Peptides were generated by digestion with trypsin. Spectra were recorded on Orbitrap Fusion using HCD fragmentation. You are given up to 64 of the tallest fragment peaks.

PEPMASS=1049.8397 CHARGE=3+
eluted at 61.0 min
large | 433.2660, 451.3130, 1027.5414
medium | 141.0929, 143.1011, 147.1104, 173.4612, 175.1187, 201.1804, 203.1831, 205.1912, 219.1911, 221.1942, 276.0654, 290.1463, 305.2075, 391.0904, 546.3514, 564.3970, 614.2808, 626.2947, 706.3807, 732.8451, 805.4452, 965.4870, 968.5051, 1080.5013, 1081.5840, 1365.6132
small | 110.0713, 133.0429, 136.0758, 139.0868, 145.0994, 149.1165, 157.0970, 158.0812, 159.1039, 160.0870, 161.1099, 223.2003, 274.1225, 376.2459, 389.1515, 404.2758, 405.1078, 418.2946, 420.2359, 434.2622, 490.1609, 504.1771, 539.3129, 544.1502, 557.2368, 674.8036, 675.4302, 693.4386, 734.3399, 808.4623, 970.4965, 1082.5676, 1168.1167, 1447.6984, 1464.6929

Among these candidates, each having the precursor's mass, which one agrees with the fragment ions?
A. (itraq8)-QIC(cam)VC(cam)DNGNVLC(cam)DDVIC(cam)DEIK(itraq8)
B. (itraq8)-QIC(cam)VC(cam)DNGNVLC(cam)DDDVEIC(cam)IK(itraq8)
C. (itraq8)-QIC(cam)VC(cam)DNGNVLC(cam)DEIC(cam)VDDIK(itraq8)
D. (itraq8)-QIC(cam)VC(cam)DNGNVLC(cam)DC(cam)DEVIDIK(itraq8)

Candidate A. b and y ions matched: 14 for A, 10 for B, 10 for C and 10 for D.

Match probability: 99%
Interpreted peaks: 451.3130 (y1); 564.3970 (y2); 693.4386 (y3); 808.4623 (y4); 968.5051 (y5); 1081.5840 (y6); 433.2660 (b1); 546.3514 (b2); 706.3807 (b3); 805.4452 (b4); 965.4870 (b5); 1080.5013 (b6); 1365.6132 (b9); 1464.6929 (b10); 675.4302 (y3-H2O); 391.0904 (int C(cam)DD); 133.0429 (imm C(cam)); 305.2075 (cleaved tag)